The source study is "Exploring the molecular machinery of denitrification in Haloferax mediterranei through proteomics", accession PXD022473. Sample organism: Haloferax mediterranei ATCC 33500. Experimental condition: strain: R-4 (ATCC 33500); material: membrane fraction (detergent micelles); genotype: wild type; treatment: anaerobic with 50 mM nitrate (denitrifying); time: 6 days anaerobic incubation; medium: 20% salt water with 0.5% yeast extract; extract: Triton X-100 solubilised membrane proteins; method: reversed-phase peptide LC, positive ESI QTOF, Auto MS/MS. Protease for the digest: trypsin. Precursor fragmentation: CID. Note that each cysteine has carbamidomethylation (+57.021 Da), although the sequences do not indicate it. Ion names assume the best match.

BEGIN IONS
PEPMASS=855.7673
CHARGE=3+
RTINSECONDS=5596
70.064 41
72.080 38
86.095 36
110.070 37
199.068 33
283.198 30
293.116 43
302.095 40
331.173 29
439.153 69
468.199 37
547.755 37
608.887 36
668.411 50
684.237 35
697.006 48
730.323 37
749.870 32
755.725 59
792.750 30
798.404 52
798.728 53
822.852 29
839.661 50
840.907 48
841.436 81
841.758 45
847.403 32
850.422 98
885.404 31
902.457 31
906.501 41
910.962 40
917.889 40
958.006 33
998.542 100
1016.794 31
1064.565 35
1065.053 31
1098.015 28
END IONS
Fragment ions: no assignments
Best candidate: no peptide assigned
Precursor neutral mass: 2564.280 Da